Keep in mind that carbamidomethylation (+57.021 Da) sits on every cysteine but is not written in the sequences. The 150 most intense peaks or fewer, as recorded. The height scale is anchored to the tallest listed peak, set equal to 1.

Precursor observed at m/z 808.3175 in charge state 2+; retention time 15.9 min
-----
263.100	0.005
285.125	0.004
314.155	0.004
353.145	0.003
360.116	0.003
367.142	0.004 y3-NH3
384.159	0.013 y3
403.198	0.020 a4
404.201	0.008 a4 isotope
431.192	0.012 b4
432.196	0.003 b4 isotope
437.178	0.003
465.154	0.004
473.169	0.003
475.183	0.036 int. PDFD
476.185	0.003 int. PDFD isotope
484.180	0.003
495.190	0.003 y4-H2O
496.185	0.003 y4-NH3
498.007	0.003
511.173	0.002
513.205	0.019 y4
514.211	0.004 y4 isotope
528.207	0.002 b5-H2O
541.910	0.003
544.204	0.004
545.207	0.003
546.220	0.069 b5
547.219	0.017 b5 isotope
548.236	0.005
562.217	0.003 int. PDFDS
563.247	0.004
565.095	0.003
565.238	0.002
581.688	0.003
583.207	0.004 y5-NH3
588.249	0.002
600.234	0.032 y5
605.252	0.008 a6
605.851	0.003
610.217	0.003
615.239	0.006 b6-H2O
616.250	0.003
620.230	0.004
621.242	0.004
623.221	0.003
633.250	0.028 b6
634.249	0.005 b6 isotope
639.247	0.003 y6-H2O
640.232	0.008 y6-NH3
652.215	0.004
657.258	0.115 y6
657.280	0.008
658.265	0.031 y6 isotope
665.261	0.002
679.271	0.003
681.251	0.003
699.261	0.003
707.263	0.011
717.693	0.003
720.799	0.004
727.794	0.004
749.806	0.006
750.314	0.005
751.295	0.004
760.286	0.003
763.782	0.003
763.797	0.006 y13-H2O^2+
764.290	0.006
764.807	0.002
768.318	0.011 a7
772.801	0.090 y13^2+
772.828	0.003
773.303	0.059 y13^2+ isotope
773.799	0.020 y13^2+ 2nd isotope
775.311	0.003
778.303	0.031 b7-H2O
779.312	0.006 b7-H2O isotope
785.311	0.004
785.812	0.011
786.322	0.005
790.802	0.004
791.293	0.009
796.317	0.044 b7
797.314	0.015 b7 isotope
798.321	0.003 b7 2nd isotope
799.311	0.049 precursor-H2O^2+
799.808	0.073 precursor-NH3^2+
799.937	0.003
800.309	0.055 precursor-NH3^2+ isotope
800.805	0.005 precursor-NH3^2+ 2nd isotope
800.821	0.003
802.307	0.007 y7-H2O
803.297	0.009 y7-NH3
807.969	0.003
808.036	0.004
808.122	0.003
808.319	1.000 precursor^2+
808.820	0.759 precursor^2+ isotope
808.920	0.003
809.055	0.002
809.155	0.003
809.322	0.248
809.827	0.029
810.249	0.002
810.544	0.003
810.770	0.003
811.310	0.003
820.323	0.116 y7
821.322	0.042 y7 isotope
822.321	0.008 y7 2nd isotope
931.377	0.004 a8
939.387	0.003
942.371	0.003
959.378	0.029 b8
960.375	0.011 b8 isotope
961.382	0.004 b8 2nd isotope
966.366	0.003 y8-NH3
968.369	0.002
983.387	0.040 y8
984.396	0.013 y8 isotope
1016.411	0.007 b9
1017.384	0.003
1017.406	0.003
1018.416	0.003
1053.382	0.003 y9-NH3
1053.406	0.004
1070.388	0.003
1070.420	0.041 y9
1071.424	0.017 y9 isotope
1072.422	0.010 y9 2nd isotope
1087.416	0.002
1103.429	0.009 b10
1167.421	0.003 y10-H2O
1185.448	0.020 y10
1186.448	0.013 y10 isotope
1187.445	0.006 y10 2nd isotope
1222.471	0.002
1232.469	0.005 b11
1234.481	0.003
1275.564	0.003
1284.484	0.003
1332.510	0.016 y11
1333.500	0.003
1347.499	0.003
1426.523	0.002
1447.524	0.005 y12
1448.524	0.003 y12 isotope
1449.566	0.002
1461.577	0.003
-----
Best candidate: APDFDSYYGSENNH
Est. probability: 99%
Not ruled out: none
Chemical formula: C70H90N18O27
Calculated mass: 1614.6223 Da
Mass error: -1.1 ppm
Explained intensity: 85%
Bonds covered: 11 of 13
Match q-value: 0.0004
Order not fixed by the main ion series: N12-H14

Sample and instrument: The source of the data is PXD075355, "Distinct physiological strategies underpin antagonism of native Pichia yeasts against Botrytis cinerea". Species listed for the study: Pichia kudriavzevii and Pichia kluyveri. The study examines the physiological strategies by which native Pichia yeasts antagonise the grey mould fungus Botrytis cinerea. Proteomes of Pichia kluyveri and Pichia kudriavzevii grown in mono-culture were profiled by label-free proteomics; only one run per species is deposited here. Sample conditions: material: cells from culture; treatment: mono-culture. Enzyme: trypsin. Mass spectrometer: timsTOF Pro.